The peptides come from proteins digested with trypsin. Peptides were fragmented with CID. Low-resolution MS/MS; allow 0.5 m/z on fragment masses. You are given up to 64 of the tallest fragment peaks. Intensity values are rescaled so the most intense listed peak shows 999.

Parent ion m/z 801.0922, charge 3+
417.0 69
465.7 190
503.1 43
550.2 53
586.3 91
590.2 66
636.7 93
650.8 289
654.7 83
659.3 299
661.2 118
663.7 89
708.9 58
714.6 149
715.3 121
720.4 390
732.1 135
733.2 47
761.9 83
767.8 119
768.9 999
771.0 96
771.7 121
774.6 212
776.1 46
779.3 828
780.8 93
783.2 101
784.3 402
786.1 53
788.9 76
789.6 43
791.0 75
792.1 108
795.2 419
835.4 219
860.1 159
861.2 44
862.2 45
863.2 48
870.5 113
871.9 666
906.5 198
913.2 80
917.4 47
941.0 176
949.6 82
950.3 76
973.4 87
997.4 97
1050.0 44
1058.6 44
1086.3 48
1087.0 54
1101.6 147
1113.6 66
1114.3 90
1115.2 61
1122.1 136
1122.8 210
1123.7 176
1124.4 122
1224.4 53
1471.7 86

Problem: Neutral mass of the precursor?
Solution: Taking the proton mass 1.00728 off the m/z and then multiplying by 3 gives 2400.255 Da.

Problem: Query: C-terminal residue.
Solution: Arginine, written R.

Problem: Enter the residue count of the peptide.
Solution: 20 residues.

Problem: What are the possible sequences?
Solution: [TMT6plex]-GASVDRDLQEQLQAASISQR 99%

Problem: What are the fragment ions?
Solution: 417.0 = a3, 465.7 = b7 2+, 503.1 = y4, 586.3 = b9 2+, 590.2 = y5, 650.8 = b10 2+, 659.3 = b5, 661.2 = y6, 714.6 = b11 2+, 732.1 = y7, 733.2 = y7 isotope, 771.7 = b12 2+, 795.2 = precursor-H2O 3+, 835.4 = b13 2+, 860.1 = y8, 861.2 = y8 isotope, 871.9 = y15 2+, 906.5 = b15 2+, 913.2 = b7-NH3, 941.0 = b16-H2O 2+, 973.4 = y9, 997.4 = b17-H2O 2+, 1050.0 = b18 2+, 1101.6 = y10, 1114.3 = b19 2+, 1471.7 = y13

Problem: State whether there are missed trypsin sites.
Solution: 1, namely after R6.

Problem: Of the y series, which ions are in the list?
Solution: y4, y5, y6, y7, y8, y9, y10, y13 and y15.

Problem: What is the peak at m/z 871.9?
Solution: The ion at m/z 871.9 is y15 2+, corresponding to the last 15 residues (RDLQEQLQAASISQR), charge 2+.

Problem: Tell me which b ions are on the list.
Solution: b5, b7, b9, b10, b11, b12, b13, b15, b18 and b19.